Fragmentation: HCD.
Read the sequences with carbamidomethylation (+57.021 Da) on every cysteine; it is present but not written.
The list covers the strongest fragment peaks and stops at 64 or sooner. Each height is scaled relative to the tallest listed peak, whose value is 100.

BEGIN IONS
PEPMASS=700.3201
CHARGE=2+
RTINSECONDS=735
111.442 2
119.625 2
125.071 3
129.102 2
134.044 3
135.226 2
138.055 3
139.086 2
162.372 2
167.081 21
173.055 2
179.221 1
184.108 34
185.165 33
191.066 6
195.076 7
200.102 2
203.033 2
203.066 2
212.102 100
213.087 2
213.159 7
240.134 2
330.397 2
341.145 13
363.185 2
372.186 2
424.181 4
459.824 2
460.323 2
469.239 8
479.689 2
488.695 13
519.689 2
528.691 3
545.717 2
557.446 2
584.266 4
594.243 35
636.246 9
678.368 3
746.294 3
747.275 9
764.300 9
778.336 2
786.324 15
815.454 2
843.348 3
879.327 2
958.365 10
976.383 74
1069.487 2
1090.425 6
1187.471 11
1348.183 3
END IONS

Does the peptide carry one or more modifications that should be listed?
The answer is no.

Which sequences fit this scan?
LVPNPDQKDSDGD (99%)

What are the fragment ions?
212.102 (internal PN) | 976.383 (y9) | 594.243 (y11^2) | 184.108 (internal PN-CO) | 185.165 (a2) | 341.145 (internal PDQ) | 488.695 (y9^2) | 1187.471 (y11) | 958.365 (y9-H2O) | 764.300 (y7) | 747.275 (y7-NH3) | 636.246 (y6) | 469.239 (internal PDQK) | 213.159 (b2) | 191.066 (y2) | 1090.425 (y10) | 584.266 (internal PDQKD) | 424.181 (internal PNPD) | 134.044 (y1) | 746.294 (y7-H2O) | 173.055 (y2-H2O) | 879.327 (y8) | 545.717 (y10^2) | 479.689 (y9-H2O^2) | 372.186 (internal DQK) | 203.066 (internal DS) | 213.087 (internal PD)

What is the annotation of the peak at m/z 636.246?
m/z 636.246 is due to y6, that is, the last 6 residues (KDSDGD), charge 1+.